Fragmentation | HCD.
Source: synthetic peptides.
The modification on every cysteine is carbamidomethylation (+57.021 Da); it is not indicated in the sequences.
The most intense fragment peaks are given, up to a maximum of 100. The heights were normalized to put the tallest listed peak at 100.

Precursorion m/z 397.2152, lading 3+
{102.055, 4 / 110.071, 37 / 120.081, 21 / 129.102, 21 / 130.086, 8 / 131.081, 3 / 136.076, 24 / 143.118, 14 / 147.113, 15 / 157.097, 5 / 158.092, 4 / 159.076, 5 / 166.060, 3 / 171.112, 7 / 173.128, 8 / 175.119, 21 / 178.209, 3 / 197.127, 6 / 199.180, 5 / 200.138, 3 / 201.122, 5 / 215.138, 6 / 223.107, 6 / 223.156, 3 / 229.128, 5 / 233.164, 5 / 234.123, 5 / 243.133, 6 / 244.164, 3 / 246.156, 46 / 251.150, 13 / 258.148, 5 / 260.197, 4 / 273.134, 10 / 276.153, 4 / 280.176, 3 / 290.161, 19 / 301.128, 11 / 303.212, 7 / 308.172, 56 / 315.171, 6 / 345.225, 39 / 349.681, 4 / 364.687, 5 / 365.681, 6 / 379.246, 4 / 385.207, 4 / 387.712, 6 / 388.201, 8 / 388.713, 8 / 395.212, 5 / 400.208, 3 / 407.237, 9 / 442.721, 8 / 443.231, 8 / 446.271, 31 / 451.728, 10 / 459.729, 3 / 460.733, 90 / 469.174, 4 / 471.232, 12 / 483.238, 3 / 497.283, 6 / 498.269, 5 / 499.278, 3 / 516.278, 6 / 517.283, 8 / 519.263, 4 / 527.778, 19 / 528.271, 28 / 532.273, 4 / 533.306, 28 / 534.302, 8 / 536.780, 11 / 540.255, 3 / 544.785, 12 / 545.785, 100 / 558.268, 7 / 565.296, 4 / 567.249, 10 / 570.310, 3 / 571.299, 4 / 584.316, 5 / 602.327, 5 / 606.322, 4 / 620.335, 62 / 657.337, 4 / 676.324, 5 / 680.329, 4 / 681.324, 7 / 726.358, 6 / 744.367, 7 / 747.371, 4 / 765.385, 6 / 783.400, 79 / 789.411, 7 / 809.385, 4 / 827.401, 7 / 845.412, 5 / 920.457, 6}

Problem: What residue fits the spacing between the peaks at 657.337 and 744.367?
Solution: That is a gap of 87.030, so it matches serine (S) (residue mass 87.032).

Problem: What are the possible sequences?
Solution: VGLHYSSTVAR
Probability correct: 99%

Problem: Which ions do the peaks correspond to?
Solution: immonium H (110.07); a2 (129.10); immonium Y (136.08); internal GL-CO (143.12); b2 (157.10); y1-NH3 (158.09); internal GL (171.11); internal TV-CO (173.13); y1 (175.12); internal TV (201.12); internal LH-CO (223.16); y2-NH3 (229.13); y2 (246.16); internal LH (251.15); y5-H2O++ (258.15); internal HY-CO (273.13); internal HY (301.13); internal GLH (308.17); y3 (345.23); a4 (379.25); b4 (407.24); y4 (446.27); y8-H2O++ (451.73); y8++ (460.73); internal GLHY (471.23); y5-NH3 (516.28); y5 (533.31); y10-H2O++ (536.78); y10++ (545.79); y6-H2O (602.33); y6 (620.34); b6 (657.34); b7-H2O (726.36); b7 (744.37); y7-H2O (765.39); y7 (783.40); b8-H2O (827.40); b8 (845.41); y8 (920.46)

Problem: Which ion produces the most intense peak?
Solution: m/z: 545.785 | Ion: y10++ | Description: the last 10 residues (GLHYSSTVAR), charge 2+

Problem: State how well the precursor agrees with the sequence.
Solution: The computed m/z is 397.2157; the error is therefore -1.1 ppm.

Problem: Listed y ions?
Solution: y1, y2, y3, y4, y5, y6, y7, y8 and y10.

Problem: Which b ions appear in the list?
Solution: b2, b4, b6, b7 and b8.